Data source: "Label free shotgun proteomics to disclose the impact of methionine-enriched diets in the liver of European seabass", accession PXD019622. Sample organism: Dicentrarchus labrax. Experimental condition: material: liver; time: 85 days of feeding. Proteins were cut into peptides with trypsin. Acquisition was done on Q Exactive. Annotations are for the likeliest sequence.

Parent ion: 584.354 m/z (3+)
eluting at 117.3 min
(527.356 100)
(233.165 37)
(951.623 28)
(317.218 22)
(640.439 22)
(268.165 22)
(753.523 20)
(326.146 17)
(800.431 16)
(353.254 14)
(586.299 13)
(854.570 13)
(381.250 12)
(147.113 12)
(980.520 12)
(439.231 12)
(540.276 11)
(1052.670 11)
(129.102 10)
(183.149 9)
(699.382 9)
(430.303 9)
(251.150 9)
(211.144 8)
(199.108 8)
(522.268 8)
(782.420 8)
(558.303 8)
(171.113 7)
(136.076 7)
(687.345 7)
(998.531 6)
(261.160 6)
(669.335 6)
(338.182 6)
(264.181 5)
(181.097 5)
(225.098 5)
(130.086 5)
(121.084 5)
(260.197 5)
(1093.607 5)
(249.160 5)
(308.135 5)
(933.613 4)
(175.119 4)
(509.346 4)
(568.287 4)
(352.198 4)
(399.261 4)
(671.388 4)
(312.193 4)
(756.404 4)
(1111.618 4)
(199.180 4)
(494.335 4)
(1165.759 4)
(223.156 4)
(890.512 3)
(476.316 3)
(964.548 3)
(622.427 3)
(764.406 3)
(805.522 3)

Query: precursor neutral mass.
From (m/z − 1.00728) × 3 we get 1750.040 Da.

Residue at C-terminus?
K = lysine.

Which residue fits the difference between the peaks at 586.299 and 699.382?
Gap: 113.083 | Match: leucine or isoleucine (L/I) | Residue mass: 113.084

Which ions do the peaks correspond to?
147.113  y1
260.197  y2
317.218  y3
430.303  y4
527.356  y5
264.181  y5++
640.439  y6
753.523  y7
854.570  y8
951.623  y9
476.316  y9++
1052.670  y10
1165.759  y11
261.160  b2
586.299  b5
699.382  b6
800.431  b7
998.531  b9
1111.618  b10
129.102  y1-H2O
130.086  y1-NH3
933.613  y9-H2O
568.287  b5-H2O
782.420  b7-H2O
980.520  b9-H2O
1093.607  b10-H2O
233.165  a2
558.303  a5
671.388  a6
171.113  int. LG
181.097  int. TP-H2O
183.149  int. LP-CO
199.108  int. TP
211.144  int. LP
223.156  int. HL-CO
225.098  int. SH
251.150  int. HL
268.165  int. PLG
308.135  int. TSH-H2O
312.193  int. LTP
326.146  int. TSH
338.182  int. SHL
352.198  int. HLT
381.250  int. LPLG
439.231  int. TSHL

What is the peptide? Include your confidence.
LFTSHLTPTLLPLGLK
Posterior probability: 99%

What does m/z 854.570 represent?
The peak at m/z 854.570 is the ion y8, which here means the last 8 residues (TLLPLGLK), charge 1+.

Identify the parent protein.
Sulfotransferase (sult3st1, A0A8P4KM41), residues 95 to 110.

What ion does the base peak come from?
m/z 527.356 is due to y5, that is, the last 5 residues (PLGLK), charge 1+.

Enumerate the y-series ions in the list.
y1, y2, y3, y4, y5, y6, y7, y8, y9, y10 and y11.